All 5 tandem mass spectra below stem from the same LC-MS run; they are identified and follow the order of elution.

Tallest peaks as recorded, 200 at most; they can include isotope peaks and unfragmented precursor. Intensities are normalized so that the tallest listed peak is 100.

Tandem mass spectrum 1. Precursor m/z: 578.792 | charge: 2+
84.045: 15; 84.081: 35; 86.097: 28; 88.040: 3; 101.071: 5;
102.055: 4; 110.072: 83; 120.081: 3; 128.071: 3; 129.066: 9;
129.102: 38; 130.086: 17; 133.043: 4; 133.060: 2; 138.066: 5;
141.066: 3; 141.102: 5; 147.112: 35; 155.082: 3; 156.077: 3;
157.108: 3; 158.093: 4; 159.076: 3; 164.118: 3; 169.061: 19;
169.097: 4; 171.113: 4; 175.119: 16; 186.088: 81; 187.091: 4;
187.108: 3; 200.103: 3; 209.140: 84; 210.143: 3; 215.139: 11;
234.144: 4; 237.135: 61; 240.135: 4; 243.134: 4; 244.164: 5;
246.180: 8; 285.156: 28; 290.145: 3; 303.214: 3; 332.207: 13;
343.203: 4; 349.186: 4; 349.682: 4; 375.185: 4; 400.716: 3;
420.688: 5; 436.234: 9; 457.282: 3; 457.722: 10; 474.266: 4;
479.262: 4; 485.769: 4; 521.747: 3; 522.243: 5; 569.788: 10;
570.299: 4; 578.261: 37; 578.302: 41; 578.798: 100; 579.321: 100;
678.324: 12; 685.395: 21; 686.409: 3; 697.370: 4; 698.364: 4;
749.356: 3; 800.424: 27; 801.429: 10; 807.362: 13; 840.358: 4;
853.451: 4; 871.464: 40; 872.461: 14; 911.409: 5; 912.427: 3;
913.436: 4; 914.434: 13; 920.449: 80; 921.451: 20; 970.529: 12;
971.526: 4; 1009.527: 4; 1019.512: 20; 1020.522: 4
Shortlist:
#1 HVIESNC(+57.02)AVK	99%
Residues whose order the peaks leave open: S5-C7
Assignments: 84.045 immonium E-H2O, 84.081 immonium K-NH3, 86.097 immonium L/I, 102.055 immonium E, 110.072 immonium H, 129.102 y1-H2O, 130.086 y1-NH3, 133.043 immonium C(cam), 147.112 y1, 171.113 internal AV, 209.140 a2, 210.143 a2 iso1, 215.139 internal IE-CO, 237.135 b2, 243.134 internal IE, 246.180 y2, 332.207 b3-H2O, 420.688 b7++, 479.262 b4, 569.788 precursor-H2O++, 678.324 y6, 807.362 y7, 840.358 b7, 911.409 b8, 920.449 y8, 921.451 y8 iso1, 1019.512 y9, 1020.522 y9 iso1

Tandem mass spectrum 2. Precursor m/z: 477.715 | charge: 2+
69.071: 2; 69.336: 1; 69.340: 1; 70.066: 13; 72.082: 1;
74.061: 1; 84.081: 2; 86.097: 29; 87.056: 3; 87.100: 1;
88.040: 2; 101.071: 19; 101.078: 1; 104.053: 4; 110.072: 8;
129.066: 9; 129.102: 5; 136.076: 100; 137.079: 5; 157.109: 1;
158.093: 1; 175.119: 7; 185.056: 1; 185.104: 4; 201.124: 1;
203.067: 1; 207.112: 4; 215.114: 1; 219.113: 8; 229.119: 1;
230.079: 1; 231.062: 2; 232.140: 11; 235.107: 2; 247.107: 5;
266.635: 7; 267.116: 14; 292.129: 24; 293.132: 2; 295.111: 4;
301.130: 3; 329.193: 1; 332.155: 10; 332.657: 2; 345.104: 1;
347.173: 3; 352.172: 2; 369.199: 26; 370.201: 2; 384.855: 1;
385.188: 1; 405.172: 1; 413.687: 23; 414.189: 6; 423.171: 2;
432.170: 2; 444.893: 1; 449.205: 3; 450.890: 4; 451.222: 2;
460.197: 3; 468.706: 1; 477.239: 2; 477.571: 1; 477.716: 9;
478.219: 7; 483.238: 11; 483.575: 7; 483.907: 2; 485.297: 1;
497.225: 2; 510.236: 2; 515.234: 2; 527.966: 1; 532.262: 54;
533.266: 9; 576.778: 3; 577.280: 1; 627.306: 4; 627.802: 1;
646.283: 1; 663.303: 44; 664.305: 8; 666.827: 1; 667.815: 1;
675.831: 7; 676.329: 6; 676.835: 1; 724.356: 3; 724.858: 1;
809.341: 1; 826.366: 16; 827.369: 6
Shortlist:
#1 GAYMYHGR	99%
Residues whose order the peaks leave open: none
Assignments: 101.071 a2, 104.053 immonium M, 110.072 immonium H, 129.066 b2, 136.076 immonium Y, 137.079 immonium Y iso1, 157.109 y1-H2O, 158.093 y1-NH3, 175.119 y1, 207.112 internal AY-CO, 215.114 y2-NH3, 232.140 y2, 235.107 internal AY, 266.635 y4++, 267.116 internal YM-CO, 292.129 b3, 293.132 b3 iso1, 295.111 internal YM, 301.130 internal YH, 332.155 y5++, 332.657 y5++ iso1, 352.172 y3-NH3, 369.199 y3, 370.201 y3 iso1, 405.172 y6-NH3++, 413.687 y6++, 414.189 y6++ iso1, 423.171 b4, 432.170 internal MYH, 449.205 y7++, 468.706 precursor-H2O++, 477.716 precursor++, 478.219 precursor++ iso1, 515.234 y4-NH3, 532.262 y4, 533.266 y4 iso1, 663.303 y5, 664.305 y5 iso1, 809.341 y6-NH3, 826.366 y6, 827.369 y6 iso1

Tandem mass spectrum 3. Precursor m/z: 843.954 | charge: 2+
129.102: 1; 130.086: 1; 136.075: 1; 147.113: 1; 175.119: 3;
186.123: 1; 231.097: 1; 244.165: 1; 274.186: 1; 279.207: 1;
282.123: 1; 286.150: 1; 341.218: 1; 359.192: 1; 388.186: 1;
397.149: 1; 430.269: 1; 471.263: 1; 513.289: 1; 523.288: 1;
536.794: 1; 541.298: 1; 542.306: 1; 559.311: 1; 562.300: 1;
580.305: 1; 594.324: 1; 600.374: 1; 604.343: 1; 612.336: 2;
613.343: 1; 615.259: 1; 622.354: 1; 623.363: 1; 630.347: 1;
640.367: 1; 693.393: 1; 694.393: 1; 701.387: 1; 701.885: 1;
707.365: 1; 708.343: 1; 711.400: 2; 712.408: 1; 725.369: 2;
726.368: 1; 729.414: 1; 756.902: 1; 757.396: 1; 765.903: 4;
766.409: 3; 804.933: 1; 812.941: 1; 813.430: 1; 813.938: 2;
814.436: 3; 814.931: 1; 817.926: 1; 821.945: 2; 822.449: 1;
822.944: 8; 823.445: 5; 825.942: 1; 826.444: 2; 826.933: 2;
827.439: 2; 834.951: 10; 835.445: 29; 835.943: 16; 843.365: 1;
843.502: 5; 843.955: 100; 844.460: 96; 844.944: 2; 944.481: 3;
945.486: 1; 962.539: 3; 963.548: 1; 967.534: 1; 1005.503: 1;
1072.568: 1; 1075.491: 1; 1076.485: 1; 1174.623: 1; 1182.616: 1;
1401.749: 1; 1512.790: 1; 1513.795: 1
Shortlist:
#1 REARPDFNTNVIVR	90%
Residues whose order the peaks leave open: A3-R4, P5-D6, F7-I12
Assignments: 175.119 y1, 274.186 y2, 286.150 b2, 513.289 b4, 701.387 y12++, 701.885 y12++ iso1, 707.365 b12++, 708.343 b6-NH3, 725.369 b6, 726.368 b6 iso1, 756.902 b13++, 757.396 y13-NH3++, 765.903 y13++, 766.409 y13++ iso1, 834.951 precursor-H2O++, 835.445 precursor-NH3++, 835.943 precursor-NH3++ iso1, 843.955 precursor++, 844.460 precursor++ iso1, 962.539 y8, 963.548 y8 iso1, 1174.623 y10, 1401.749 y12, 1512.790 b13

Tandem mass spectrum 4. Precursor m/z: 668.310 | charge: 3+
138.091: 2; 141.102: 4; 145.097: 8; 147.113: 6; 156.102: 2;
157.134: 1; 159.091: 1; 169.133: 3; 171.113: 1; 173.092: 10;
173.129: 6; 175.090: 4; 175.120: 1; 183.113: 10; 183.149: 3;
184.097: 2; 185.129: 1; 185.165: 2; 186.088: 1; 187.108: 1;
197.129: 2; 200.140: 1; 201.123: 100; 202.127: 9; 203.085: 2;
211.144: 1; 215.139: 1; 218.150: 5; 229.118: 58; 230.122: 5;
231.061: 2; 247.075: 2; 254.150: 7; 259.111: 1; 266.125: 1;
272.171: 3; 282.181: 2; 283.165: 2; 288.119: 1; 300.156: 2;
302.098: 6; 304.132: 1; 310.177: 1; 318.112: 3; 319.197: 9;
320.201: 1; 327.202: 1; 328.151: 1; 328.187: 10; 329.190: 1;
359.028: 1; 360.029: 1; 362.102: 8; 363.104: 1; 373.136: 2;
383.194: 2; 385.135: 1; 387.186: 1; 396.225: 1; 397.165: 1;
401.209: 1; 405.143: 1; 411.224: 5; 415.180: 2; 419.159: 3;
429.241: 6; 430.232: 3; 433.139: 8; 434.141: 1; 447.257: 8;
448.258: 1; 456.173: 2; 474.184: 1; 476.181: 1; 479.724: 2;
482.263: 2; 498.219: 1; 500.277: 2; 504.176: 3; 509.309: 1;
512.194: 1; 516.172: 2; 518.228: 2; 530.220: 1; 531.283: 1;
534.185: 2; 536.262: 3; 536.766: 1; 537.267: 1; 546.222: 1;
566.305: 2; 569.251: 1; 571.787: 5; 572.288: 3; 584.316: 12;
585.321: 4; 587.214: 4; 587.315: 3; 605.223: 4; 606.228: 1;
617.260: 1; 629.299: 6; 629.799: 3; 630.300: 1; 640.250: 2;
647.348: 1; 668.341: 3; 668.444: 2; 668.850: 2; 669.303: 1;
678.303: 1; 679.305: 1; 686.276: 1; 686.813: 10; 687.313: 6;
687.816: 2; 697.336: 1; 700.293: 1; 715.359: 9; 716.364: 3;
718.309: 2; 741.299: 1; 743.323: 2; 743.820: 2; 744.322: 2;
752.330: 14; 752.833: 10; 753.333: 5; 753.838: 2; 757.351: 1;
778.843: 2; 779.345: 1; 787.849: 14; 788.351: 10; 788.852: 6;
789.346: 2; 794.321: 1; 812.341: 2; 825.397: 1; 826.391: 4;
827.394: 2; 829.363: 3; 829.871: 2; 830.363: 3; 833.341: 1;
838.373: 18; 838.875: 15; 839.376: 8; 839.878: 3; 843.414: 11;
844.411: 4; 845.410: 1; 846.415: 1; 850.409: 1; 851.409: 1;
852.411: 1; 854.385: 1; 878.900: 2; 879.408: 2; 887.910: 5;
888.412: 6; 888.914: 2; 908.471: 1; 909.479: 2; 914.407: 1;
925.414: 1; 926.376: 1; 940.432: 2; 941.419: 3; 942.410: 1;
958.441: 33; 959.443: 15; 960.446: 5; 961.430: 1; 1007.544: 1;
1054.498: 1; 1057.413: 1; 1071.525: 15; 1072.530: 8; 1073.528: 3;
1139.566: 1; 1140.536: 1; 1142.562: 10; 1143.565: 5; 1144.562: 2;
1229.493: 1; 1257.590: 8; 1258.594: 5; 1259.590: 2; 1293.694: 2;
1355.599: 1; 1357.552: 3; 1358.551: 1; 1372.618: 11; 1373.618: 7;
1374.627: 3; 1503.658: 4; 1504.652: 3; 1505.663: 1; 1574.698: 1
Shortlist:
#1 DLVTAMDDAIDQMHQTAK	99%
Residues whose order the peaks leave open: D1-L2
Assignments: 145.097 internal TA-CO, 147.113 y1, 157.134 internal AI-CO, 173.092 internal TA, 175.090 internal AM-CO, 185.129 internal AI, 200.140 y2-H2O, 201.123 a2, 202.127 a2 iso1, 203.085 internal AM, 218.150 y2, 229.118 b2, 230.122 b2 iso1, 231.061 internal DD, 247.075 internal MD, 266.125 internal HQ, 300.156 internal DAI, 302.098 internal DDA, 304.132 internal TAM, 310.177 b3-H2O, 318.112 internal AMD, 319.197 y3, 320.201 y3 iso1, 328.187 b3, 329.190 b3 iso1, 362.102 internal MDD, 363.104 internal MDD iso1, 397.165 internal QMH, 411.224 b4-H2O, 415.180 internal DDAI, 419.159 internal TAMD, 430.232 y4-NH3, 433.139 internal AMDD, 434.141 internal AMDD iso1, 447.257 y4, 448.258 y4 iso1, 479.724 y8++, 482.263 b5-H2O, 512.194 internal DQMH, 536.262 y9++, 536.766 y9++ iso1, 537.267 y9++ iso2, 566.305 y5-H2O, 571.787 y10++, 572.288 y10++ iso1, 584.316 y5, 585.321 y5 iso1, 629.299 y11++, 629.799 y11++ iso1, 630.300 y11++ iso2, 678.303 y12-NH3++, 686.813 y12++, 687.313 y12++ iso1, 687.816 y12++ iso2, 715.359 y6, 716.364 y6 iso1, 743.323 y13-H2O++, 743.820 y13-NH3++, 744.322 y13-NH3++ iso1, 752.330 y13++, 752.833 y13++ iso1, 753.333 y13++ iso2, 753.838 y13++ iso3, 778.843 b14++, 779.345 b14++ iso1, 787.849 y14++, 788.351 y14++ iso1, 788.852 y14++ iso2, 789.346 y14++ iso3, 825.397 y7-H2O, 826.391 y7-NH3, 827.394 y7-NH3 iso1, 829.363 y15-H2O++, 829.871 y15-H2O++ iso1, 838.373 y15++, 838.875 y15++ iso1, 839.376 y15++ iso2, 839.878 y15++ iso3, 843.414 y7, 844.411 y7 iso1, 845.410 y7 iso2, 846.415 y7 iso3, 878.900 y16-H2O++, 879.408 y16-H2O++ iso1, 887.910 y16++, 888.412 y16++ iso1, 888.914 y16++ iso2, 940.432 y8-H2O, 941.419 y8-NH3, 958.441 y8, 959.443 y8 iso1, 960.446 y8 iso2, 1054.498 y9-NH3, 1071.525 y9, 1072.530 y9 iso1, 1073.528 y9 iso2, 1142.562 y10, 1143.565 y10 iso1, 1144.562 y10 iso2, 1257.590 y11, 1258.594 y11 iso1, 1259.590 y11 iso2, 1355.599 y12-NH3, 1372.618 y12, 1373.618 y12 iso1, 1374.627 y12 iso2, 1503.658 y13, 1504.652 y13 iso1, 1505.663 y13 iso2, 1574.698 y14

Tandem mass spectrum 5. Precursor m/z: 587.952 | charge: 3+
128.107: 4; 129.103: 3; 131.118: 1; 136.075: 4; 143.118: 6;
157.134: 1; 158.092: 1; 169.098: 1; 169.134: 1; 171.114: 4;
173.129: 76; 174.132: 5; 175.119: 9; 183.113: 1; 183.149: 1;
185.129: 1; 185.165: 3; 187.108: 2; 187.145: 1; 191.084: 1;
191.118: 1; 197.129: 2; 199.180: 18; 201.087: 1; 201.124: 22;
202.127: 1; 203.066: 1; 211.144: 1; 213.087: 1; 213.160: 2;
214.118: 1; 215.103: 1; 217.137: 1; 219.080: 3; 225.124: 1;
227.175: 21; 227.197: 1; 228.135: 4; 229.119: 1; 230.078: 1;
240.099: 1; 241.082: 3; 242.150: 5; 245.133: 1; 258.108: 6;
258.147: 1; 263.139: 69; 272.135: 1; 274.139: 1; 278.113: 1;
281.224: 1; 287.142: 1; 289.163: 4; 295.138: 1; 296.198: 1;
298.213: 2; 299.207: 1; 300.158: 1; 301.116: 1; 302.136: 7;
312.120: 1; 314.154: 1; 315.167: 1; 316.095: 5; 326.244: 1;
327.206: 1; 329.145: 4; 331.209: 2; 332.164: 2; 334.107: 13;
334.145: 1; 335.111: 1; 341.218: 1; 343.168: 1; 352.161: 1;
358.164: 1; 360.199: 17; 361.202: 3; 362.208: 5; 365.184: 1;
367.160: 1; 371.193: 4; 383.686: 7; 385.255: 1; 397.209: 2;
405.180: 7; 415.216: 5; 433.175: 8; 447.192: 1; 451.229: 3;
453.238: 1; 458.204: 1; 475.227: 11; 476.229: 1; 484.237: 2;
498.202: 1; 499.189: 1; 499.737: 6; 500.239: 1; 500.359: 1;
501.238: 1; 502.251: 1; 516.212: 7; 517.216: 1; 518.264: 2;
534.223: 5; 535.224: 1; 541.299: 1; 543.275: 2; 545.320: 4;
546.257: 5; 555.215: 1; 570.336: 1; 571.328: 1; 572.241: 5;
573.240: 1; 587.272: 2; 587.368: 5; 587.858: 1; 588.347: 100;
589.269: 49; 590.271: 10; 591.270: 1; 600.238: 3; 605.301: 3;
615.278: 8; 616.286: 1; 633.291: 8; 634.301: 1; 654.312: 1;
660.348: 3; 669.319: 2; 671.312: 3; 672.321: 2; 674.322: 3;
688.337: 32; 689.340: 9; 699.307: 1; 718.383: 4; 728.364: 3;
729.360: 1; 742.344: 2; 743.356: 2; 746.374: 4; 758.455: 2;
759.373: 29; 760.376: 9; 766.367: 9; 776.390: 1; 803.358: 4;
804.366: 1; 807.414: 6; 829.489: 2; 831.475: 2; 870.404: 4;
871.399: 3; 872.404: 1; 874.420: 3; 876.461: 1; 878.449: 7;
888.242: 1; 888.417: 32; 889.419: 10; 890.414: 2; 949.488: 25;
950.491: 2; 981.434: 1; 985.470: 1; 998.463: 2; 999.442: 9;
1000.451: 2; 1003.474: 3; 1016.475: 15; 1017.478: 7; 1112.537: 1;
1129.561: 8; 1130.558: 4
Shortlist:
#1 SIMSDVLQEAVNDANR	99%
Residues whose order the peaks leave open: S1-I2, S4-D5
Assignments: 143.118 internal AV-CO, 158.092 y1-NH3, 171.114 internal AV, 173.129 a2, 174.132 a2 iso1, 175.119 y1, 183.113 b2-H2O, 185.165 internal VL-CO, 187.108 internal DV-CO, 191.084 internal MS-CO, 201.087 internal EA, 201.124 b2, 202.127 b2 iso1, 203.066 internal SD, 213.160 internal VL, 214.118 internal VN, 215.103 internal DV, 217.137 internal IM-CO, 219.080 internal MS, 230.078 internal ND, 240.099 internal QE-H2O, 242.150 internal LQ, 245.133 internal IM, 258.108 internal QE, 272.135 y2-NH3, 289.163 y2, 295.138 y5++, 300.158 internal EAV, 301.116 internal NDA, 302.136 internal SDV, 314.154 b3-H2O, 316.095 internal MSD-H2O, 329.145 internal QEA, 332.164 b3, 334.107 internal MSD, 335.111 internal MSD iso1, 341.218 internal VLQ, 343.168 y3-NH3, 360.199 y3, 361.202 y3 iso1, 371.193 internal LQE, 415.216 internal SDVL, 433.175 internal MSDV, 447.192 internal IMSD, 458.204 y4-NH3, 475.227 y4, 476.229 y4 iso1, 499.737 y9-H2O++, 500.239 y9-H2O++ iso1, 516.212 b5-H2O, 517.216 b5-H2O iso1, 534.223 b5, 535.224 b5 iso1, 572.241 y5-NH3, 573.240 y5-NH3 iso1, 605.301 a6, 615.278 b6-H2O, 616.286 b6-H2O iso1, 633.291 b6, 671.312 y6-NH3, 672.321 y6-NH3 iso1, 688.337 y6, 689.340 y6 iso1, 718.383 a7, 728.364 b7-H2O, 729.360 b7-H2O iso1, 742.344 y7-NH3, 746.374 b7, 759.373 y7, 760.376 y7 iso1, 870.404 y8-H2O, 888.417 y8, 889.419 y8 iso1, 985.470 b9-H2O, 998.463 y9-H2O, 999.442 y9-NH3, 1000.451 y9-NH3 iso1, 1003.474 b9, 1016.475 y9, 1017.478 y9 iso1, 1112.537 y10-NH3, 1129.561 y10, 1130.558 y10 iso1

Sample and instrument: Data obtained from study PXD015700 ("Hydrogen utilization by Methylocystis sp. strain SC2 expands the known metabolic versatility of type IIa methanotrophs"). Sampled organism(s): Methylocystis hydrogenophila. Sample details: strain: SC2; material: cells. For digestion, trypsin was used. Instrument used: Q Exactive.